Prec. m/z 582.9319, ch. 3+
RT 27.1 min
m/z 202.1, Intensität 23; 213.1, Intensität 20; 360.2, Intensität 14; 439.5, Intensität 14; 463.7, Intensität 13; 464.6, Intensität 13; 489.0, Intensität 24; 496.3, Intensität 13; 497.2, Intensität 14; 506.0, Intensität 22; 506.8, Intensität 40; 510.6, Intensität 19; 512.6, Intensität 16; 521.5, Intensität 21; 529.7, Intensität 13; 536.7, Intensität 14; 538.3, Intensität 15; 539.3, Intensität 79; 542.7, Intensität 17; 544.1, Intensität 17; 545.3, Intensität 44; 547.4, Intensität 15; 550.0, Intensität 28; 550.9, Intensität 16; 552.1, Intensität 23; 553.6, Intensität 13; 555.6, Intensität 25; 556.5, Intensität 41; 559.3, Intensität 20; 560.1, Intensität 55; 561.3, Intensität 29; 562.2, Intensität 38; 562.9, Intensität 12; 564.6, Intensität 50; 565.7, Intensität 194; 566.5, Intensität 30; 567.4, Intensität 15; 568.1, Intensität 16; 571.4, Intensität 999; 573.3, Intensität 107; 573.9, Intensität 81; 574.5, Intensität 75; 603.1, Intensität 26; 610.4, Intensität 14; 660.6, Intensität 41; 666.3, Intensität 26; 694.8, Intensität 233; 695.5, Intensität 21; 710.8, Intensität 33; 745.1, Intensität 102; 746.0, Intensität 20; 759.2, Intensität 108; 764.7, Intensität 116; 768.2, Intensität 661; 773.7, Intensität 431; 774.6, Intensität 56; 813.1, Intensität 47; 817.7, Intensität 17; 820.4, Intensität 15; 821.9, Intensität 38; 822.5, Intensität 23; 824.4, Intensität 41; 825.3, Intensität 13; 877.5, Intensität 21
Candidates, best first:
* NSGTGC[Carbamidomethyl]GHVGPINC[Propionamide]FR, probability 0.70
* something else, probability 0.30
Precursor neutral mass: 1745.774 Da
Marked peaks: {"y7": 877.5, "y8(2+)": 489.0, "y12(2+)": 694.8, "y13(2+)": 745.1, "y14(2+)": 773.7, "b2": 202.1, "y14-H2O(2+) or y14-NH3(2+)": 764.7}

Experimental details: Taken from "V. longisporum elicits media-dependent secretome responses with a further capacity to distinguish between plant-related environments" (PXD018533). The biological source of the sample is Verticillium longisporum. The protein sample was treated with trypsin for digestion. Instrument: LTQ Orbitrap Velos; fragmentation: CID. Fragment m/z values are accurate only to about 0.5.